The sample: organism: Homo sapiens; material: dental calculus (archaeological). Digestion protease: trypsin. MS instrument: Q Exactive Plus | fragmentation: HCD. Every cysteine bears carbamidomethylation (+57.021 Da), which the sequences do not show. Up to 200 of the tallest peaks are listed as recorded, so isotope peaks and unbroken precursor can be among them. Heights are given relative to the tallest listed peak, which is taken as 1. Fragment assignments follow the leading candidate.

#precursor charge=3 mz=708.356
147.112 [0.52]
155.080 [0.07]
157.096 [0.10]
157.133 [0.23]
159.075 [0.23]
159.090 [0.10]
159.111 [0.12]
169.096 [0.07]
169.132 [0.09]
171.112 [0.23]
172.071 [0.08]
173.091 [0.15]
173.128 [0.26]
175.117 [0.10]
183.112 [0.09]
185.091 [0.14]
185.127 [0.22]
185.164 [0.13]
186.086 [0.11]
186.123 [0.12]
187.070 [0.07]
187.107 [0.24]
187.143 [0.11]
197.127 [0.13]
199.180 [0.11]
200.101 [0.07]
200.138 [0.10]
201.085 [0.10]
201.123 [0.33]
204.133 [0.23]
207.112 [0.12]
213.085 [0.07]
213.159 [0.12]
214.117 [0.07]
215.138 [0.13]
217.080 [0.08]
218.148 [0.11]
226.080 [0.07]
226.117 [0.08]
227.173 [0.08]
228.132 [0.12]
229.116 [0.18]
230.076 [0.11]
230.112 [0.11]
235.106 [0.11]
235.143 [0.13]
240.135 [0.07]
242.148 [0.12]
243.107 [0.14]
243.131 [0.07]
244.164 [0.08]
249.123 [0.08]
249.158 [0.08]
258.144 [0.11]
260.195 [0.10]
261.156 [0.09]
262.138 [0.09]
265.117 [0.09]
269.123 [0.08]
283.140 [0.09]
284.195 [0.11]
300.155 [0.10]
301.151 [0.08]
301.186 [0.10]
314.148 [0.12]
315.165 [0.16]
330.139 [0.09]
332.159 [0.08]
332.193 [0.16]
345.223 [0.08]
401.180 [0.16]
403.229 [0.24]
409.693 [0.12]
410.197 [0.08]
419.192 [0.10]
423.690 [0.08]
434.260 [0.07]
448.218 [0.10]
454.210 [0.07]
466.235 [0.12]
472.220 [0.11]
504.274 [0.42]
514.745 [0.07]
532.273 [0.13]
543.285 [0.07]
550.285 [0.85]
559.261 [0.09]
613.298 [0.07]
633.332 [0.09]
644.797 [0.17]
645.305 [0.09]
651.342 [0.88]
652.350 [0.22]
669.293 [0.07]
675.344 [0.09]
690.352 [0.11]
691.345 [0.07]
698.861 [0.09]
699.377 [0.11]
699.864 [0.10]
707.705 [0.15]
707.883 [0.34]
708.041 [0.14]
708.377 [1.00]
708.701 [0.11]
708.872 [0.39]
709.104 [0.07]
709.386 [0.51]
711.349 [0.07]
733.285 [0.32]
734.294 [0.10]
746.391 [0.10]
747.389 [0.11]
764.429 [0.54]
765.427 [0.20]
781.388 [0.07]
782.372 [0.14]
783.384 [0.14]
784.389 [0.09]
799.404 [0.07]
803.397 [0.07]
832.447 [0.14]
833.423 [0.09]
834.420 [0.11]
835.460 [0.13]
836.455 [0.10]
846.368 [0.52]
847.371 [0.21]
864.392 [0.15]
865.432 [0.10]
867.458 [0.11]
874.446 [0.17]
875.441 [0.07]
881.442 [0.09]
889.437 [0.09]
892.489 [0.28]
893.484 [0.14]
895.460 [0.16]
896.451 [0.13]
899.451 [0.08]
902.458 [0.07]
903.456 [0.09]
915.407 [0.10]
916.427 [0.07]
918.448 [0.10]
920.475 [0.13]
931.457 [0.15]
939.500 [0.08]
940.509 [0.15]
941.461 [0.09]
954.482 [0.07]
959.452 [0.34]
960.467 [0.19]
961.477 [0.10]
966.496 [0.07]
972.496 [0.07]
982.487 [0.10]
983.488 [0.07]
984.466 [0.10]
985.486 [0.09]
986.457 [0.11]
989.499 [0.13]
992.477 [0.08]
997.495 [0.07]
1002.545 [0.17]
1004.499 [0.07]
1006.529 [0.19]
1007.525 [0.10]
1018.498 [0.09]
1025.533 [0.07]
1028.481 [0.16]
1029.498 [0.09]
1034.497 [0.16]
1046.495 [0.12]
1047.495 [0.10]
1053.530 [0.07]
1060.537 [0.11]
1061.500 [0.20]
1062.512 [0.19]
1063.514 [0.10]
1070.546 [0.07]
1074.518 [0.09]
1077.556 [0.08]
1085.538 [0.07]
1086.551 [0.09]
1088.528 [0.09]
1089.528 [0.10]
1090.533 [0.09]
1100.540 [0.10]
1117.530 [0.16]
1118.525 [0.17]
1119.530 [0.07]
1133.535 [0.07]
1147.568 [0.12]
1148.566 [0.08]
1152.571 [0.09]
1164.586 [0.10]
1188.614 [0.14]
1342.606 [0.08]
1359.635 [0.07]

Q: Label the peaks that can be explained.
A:
ion	m/z
y1	147.11
y2-18	186.12
y2-17	187.11
y2	204.13
internal-GAI	242.15
internal-ANG	243.11
internal-TAQ-18	283.14
internal-TAQ	301.15
y3-17	315.17
internal-SANG	330.14
y3	332.19
y4	403.23
b8(2+)	423.69
internal-FTAQ	448.22
y5	504.27
b10-18(2+)	514.75
b11(2+)	559.26
y6-18	633.33
b13(2+)	644.80
b13(2+)+i	645.31
y6	651.34
y6+i	652.35
b7-64	669.29
b7	733.29
b7+i	734.29
y7-17	747.39
y7	764.43
y7+i	765.43
b8-64	782.37
y8	835.46
b8	846.37
b8+i	847.37
y9	892.49
y9+i	893.48
b9-64	895.46
b18(2+)	896.45
a9	931.46
b9-18	941.46
b9	959.45
b19(2+)	960.47
b10-64	982.49
b10-64+i	983.49
y10-17	989.50
y10	1006.53
y10+i	1007.53
a10	1018.50
b10-18	1028.48
b10	1046.50
b10+i	1047.50
b11-64	1053.53
y11-17	1060.54
y11	1077.56
a11	1089.53
a11+i	1090.53
b11	1117.53
b11+i	1118.53
b11+2i	1119.53
y12-17	1147.57
y12-17+i	1148.57
y12	1164.59
b14-17	1342.61
b14	1359.64

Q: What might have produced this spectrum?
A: AGM[Oxidation]ERGDLLSANGAIFTAQGK (almost certain)

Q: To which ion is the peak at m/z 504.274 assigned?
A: m/z 504.274 = y5; the last 5 residues (TAQGK), charge 1+.

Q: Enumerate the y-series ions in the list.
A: y1, y2, y3, y4, y5, y6, y7, y8, y9, y10, y11 and y12.

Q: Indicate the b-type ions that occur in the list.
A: b7, b8, b9, b10, b11, b13, b14, b18 and b19.

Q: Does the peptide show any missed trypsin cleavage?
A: Number missed: 1, directly after R5.